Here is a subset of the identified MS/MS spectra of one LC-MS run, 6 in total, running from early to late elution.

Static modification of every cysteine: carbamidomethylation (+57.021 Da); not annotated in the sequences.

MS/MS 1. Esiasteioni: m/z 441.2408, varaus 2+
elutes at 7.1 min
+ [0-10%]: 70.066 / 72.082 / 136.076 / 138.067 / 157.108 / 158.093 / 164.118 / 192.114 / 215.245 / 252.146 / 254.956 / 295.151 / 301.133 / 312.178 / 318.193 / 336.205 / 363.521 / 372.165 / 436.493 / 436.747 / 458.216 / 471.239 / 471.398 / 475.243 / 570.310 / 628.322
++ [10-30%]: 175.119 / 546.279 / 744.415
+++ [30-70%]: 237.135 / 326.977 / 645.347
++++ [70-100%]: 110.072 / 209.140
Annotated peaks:
72.08 → imm V
110.07 → imm H
136.08 → imm Y
157.11 → y1-H2O
158.09 → y1-NH3
175.12 → y1
209.14 → a2
237.14 → b2
295.15 → y2-NH3
301.13 → int. YH
312.18 → y2
318.19 → b3-H2O
336.21 → b3
372.17 → int. AYH
458.22 → y3-NH3
475.24 → y3
546.28 → y4
570.31 → b5
628.32 → y5-NH3
645.35 → y5
744.42 → y6
Interpretation: HVVAYHR - almost certain
Precursor mass error: +0.3 ppm; From protein: Geranylgeranyl pyrophosphate synthetase (GGPP synthetase) (GGPPSASE) (Geranylgeranyl diphosphate synthase) (fppS, Q0RQT4); Protein positions: 33-39

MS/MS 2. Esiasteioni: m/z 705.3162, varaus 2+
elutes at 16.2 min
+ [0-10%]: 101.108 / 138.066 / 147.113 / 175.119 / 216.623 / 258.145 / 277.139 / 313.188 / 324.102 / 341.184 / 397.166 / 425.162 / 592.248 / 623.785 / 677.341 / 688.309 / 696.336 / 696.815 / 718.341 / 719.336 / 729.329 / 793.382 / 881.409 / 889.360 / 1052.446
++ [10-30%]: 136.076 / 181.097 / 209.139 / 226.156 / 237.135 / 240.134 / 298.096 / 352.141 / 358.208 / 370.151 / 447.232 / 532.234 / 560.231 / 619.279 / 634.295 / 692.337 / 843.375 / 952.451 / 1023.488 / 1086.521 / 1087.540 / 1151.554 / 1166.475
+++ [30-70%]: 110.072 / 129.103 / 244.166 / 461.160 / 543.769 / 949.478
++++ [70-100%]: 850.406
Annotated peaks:
101.11 → imm K
110.07 → imm H
129.10 → y1-H2O
136.08 → imm Y
147.11 → y1
209.14 → int. HV-CO
226.16 → y2-H2O
237.14 → int. HV
240.13 → int. VGT-H2O
244.17 → y2
258.15 → int. VGT
298.10 → int. CH
324.10 → b2
341.18 → y3-NH3
358.21 → y3
397.17 → int. CHV
461.16 → b3
532.23 → a4
543.77 → y10++
560.23 → b4
623.79 → y11++
692.34 → y6
793.38 → y7
850.41 → y8
889.36 → b8
949.48 → y9
1166.48 → b10
Interpretation: YCHVGTGNYNPK - almost certain
Precursor mass error: -1.1 ppm; From protein: Polyphosphate kinase (ppk, Q0RDL0); Protein positions: 493-504

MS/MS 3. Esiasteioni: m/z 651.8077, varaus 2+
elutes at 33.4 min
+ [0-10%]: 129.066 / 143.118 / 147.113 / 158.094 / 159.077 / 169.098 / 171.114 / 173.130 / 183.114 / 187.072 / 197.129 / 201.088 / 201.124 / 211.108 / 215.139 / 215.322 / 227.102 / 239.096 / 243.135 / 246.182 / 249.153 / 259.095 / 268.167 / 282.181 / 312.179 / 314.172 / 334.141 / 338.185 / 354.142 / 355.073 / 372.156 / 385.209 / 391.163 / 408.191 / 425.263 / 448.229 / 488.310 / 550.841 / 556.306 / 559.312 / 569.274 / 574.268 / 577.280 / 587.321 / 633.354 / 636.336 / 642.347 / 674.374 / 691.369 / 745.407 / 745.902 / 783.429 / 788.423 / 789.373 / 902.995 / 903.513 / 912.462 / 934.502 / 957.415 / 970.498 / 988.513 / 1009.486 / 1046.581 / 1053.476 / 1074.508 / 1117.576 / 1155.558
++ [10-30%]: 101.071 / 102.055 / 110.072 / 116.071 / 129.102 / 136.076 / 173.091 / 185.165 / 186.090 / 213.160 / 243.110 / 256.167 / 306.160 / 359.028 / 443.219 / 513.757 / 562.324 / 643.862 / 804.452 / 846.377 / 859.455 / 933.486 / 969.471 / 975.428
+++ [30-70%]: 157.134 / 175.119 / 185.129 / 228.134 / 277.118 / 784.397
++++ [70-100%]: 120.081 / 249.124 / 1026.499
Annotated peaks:
101.07 → imm Q
102.06 → imm E
110.07 → imm H
120.08 → imm F
158.09 → y1-NH3
159.08 → int. EG-CO
175.12 → y1
187.07 → int. EG
243.11 → int. GGQ
249.12 → a2
277.12 → b2
306.16 → y2
334.14 → b3
391.16 → b4
443.22 → y3
513.76 → y9++
556.31 → y4
569.27 → y10-H2O++
636.34 → y5-NH3
784.40 → y6
912.46 → y7
969.47 → y8
1009.49 → y9-NH3
1026.50 → y9
Interpretation: FEGGQMPLHMR - almost certain
Precursor mass error: -0.0 ppm; From protein: Large ribosomal subunit protein uL15 (rplO, Q0RRQ2); Protein positions: 79-89

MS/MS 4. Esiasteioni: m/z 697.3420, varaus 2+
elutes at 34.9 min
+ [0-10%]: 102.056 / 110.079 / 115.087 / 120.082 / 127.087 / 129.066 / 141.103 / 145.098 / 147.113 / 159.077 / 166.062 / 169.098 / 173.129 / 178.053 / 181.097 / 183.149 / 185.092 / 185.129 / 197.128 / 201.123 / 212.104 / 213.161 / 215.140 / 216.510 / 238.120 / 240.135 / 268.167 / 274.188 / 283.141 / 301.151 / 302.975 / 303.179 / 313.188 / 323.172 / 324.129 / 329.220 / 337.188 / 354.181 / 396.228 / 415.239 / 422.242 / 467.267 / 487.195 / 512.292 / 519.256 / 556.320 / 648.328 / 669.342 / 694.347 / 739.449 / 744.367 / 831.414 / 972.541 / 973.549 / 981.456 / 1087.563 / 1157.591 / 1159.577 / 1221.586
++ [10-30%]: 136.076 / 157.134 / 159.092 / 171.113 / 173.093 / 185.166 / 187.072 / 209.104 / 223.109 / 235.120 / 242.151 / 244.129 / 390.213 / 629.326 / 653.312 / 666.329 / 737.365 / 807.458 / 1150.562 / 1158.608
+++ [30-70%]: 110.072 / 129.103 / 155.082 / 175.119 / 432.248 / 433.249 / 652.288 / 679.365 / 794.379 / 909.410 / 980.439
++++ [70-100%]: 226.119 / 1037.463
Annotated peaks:
102.06 → imm E
120.08 → imm F
129.07 → int. GA
145.10 → a2
155.08 → b2-H2O
157.13 → int. AL-CO
159.08 → int. AD-CO
171.11 → int. LG
173.09 → b2
175.12 → y1
185.13 → int. AL
187.07 → int. AD
226.12 → b3-H2O
242.15 → int. ALG
244.13 → b3
303.18 → y3
313.19 → int. ALGA
390.21 → y4
396.23 → b5-H2O
467.27 → b6-H2O
519.26 → y5
653.31 → y14-NH3++
666.33 → y6
737.37 → y7
794.38 → y8
909.41 → y9
980.44 → y10
1037.46 → y11
1150.56 → y12
1221.59 → y13
Interpretation: ATALGADGAFESGAR - almost certain
Precursor mass error: +4.4 ppm; From protein: Zinc-containing alcohol dehydrogenase (FRAAL5983, Q0RD65); Protein positions: 199-213

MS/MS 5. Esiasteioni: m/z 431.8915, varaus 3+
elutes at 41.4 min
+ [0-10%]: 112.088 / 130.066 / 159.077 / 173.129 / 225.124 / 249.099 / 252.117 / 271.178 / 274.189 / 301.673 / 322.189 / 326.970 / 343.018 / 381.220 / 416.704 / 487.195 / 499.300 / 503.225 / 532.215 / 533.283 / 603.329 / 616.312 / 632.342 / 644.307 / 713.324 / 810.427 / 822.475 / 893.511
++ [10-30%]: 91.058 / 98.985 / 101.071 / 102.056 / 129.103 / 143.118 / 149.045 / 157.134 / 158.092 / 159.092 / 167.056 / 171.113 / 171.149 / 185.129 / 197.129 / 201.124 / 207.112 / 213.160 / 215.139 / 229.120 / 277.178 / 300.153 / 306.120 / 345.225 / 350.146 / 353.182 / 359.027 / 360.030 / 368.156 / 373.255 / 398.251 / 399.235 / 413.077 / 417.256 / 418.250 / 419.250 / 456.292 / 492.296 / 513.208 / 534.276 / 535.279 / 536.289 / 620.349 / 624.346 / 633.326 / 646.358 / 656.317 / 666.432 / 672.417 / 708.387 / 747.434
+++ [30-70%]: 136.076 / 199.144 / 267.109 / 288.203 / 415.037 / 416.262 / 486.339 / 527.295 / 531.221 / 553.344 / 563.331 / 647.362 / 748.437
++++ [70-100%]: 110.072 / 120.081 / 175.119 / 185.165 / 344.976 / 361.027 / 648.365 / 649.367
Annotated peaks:
101.07 → imm Q
102.06 → imm E
110.07 → imm H
112.09 → imm R-NH3
120.08 → imm F
136.08 → imm Y
158.09 → y1-NH3
175.12 → y1
249.10 → b2-H2O
267.11 → b2
271.18 → y2-NH3
288.20 → y2
350.15 → b3-H2O
368.16 → b3
399.24 → y3-NH3
416.26 → y3
503.23 → a4
513.21 → b4-H2O
531.22 → b4
563.33 → y4
616.31 → a5
644.31 → b5
713.32 → b6-H2O
Interpretation: HETYLSFQLR - almost certain
Precursor mass error: +1.0 ppm; From protein: Integral membrane protein (FRAAL0036, Q0RUM0); Protein positions: 231-240
Another precursor seems to contribute: RIAGEPWIVVR, charge 3, m/z 432.59; its peaks: y2 274.19, y3 373.26, b4 398.25, y4 486.34, b5 527.30, b6 624.35, y5 672.42, b7 810.43

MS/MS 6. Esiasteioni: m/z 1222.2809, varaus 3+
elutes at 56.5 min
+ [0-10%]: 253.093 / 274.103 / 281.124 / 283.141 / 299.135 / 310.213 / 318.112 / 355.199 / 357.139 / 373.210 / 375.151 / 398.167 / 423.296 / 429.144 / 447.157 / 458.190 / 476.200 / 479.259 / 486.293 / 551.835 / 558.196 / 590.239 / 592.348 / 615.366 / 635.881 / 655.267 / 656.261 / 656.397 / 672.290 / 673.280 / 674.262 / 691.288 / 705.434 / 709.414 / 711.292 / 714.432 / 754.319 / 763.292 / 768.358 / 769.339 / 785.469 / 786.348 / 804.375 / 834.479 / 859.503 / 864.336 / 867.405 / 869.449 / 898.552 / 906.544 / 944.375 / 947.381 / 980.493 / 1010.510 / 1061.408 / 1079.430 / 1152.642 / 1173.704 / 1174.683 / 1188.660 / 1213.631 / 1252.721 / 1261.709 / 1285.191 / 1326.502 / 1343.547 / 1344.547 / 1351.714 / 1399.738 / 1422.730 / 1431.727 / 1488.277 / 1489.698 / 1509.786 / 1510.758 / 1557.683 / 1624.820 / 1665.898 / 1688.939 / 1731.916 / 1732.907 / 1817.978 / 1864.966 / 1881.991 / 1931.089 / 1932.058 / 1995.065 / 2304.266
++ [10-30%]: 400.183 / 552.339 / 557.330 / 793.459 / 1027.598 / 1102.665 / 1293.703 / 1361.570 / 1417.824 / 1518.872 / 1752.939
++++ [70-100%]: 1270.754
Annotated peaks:
274.10 → int. TGD
283.14 → int. PNA
299.14 → b3-H2O
310.21 → int. PVI
355.20 → y3-H2O
373.21 → y3
375.15 → int. TTGD
398.17 → int. DPNA
400.18 → b4-H2O
423.30 → int. PVIL
458.19 → b5-NH3
479.26 → int. PNAPV
486.29 → y4
551.84 → y10++
552.34 → int. PVILE
557.33 → y5
590.24 → b6
592.35 → int. PNAPVI
615.37 → int. PAPVIH
635.88 → y12++
656.40 → y6
673.28 → b7-H2O
674.26 → b7-NH3
691.29 → b7
709.41 → y13++
793.46 → y7
804.38 → b8
906.54 → y8
947.38 → b9-NH3
1079.43 → b10
1102.67 → y10
1152.64 → y21++
1173.70 → y11
1261.71 → y24-CH4SO++
1270.75 → y12
1285.19 → y24-NH3++
1293.70 → y24++
1343.55 → b13-H2O
1344.55 → b13-NH3
1361.57 → b13
1417.82 → y13
1422.73 → y26-NH3++
1518.87 → y14
1557.68 → b15
1665.90 → y15
1688.94 → y16-CH4SO
1752.94 → y16
1817.98 → y17-CH4SO
1864.97 → y17-NH3
1881.99 → y17
1995.07 → y18
2304.27 → y21
Interpretation: NTTTGDTLCDPNAPVILESM(ox)TFPAPVIHVAIEPK - almost certain
Precursor mass error: +1.2 ppm; From protein: Elongation factor G (fusA, Q0RRS4); Protein positions: 385-418

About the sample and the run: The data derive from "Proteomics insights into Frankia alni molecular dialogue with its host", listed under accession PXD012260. The sample analysed here came from Frankia alni ACN14a. The sample: strain: ACN14a. Cleaved with trypsin. Instrument: Q Exactive.